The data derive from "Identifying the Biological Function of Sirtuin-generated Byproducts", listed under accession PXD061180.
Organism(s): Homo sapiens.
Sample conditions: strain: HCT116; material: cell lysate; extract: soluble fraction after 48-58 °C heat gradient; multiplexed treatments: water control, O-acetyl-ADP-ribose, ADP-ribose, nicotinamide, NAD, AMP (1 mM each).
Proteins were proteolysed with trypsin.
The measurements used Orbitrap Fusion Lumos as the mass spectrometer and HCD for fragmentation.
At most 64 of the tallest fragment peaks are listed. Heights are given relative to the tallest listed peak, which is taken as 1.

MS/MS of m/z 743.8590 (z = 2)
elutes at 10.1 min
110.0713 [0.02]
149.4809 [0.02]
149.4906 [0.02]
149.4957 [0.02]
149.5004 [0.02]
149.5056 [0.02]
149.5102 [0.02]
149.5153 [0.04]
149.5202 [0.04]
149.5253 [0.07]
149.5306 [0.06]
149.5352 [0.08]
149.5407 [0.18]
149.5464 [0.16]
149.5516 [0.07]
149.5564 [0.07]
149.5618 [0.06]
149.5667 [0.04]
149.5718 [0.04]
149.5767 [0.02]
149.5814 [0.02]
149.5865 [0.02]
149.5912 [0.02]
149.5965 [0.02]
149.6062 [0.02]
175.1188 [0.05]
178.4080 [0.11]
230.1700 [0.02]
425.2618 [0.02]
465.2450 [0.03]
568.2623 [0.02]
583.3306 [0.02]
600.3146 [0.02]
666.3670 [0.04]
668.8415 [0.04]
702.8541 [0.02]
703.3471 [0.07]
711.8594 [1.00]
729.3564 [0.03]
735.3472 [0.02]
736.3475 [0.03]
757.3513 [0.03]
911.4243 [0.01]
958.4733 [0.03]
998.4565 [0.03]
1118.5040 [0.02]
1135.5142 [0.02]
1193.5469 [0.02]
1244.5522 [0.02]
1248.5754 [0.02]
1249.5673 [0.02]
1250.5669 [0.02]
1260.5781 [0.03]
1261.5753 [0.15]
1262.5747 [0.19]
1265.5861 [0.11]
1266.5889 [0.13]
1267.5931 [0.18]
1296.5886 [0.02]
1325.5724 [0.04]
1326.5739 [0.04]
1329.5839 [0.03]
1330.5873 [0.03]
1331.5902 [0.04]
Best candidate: [TMTpro]-C[Carbamidomethyl]YEM[Oxidation]ASHLR
Confidence in the match: 90%
Other possibilities: n/a
Modified residues: a TMTpro tag on the N-terminus, carbamidomethylation on C1 and oxidation on M4
Elemental formula: C56[13C]7H100N16[15N]2O19S2
Mass error: +0.4 ppm
Matched intensity: 35%
Backbone bonds with an ion: 5 of 8
Neutral mass: 1485.703 Da
Residues the ladder does not order: Y2-E3, A5-S6, H7-L8
Peak identities: H immonium 110.0713, y1 175.1188, y3 425.2618, b1 465.2450, y5 583.3306, a2 600.3146, y6-CH4SO 666.3670, precursor-CH4SO++ 711.8594, a3 729.3564, precursor-NH3++ 735.3472, b3 757.3513, b5-CH4SO 911.4243, y8-CH4SO 958.4733, b6-CH4SO 998.4565, b7-CH4SO 1135.5142